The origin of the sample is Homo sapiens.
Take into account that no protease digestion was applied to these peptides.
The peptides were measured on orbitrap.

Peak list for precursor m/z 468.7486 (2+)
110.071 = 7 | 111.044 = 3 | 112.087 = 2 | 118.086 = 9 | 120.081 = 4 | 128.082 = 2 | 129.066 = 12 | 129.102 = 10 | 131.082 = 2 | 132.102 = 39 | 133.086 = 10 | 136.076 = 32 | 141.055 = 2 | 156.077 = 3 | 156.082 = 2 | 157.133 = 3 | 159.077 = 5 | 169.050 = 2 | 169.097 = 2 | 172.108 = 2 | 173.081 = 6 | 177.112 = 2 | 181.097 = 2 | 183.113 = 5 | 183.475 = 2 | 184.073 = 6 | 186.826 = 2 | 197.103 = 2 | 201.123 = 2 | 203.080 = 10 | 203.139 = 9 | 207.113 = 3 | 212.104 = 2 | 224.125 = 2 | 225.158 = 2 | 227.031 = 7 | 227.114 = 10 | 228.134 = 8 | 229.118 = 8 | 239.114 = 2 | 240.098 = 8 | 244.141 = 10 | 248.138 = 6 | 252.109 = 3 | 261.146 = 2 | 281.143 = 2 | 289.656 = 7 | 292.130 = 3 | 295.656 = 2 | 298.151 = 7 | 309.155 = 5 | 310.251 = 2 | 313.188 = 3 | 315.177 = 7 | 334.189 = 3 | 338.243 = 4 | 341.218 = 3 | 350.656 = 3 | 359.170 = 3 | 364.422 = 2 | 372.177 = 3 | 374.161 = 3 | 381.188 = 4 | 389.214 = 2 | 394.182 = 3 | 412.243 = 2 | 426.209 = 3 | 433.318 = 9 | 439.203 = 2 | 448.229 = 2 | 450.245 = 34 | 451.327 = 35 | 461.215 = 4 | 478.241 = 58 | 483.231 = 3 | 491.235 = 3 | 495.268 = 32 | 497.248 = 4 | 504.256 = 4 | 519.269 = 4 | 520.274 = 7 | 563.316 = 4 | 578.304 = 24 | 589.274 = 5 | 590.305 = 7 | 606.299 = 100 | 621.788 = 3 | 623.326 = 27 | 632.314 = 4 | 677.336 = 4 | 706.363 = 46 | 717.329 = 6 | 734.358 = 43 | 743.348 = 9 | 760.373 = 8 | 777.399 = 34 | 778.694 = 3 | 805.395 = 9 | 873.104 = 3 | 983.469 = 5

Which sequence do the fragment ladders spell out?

Precursor (2+) at m/z 468.7486: neutral mass 935.483 Da.

b series, read from the N-terminus, starting from a proton (1.007):
b2 244.141: +243.134 = possibly D + K, or R + S
b3 315.177: +71.036 = A
b4 478.241: +163.064 = Y
b5 606.299: +128.058 = Q
b6 734.358: +128.059 = Q
b7 805.395: +71.037 = A
End of the b ladder to MH+ - H2O: 113.08 = L/I

Reading, N- to C-terminus: [243.134 Da]AYQQAL (unresolved stretches are given as masses). Each L may be isoleucine.

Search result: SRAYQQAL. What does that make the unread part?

Gap 243.134 -> SR (243.133)
Peptide mass: 935.482 Da (calculated).

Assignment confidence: 0.99
Peak assignments: y1 (132.102); y2 (203.139); b2 (244.141); b3 (315.177); b4 (478.241); b5 (606.299); b6 (734.358); b7 (805.395); y3-H2O (313.188); b2-NH3 (227.114); b3-NH3 (298.151); b4-NH3 (461.215); b5-NH3 (589.274); b6-NH3 (717.329); b6-NH3++ (359.170); a4 (450.245); a5 (578.304); a6 (706.363); a7 (777.399); internal RAYQ (519.269); R-NH3 immonium (112.087); Y immonium (136.076)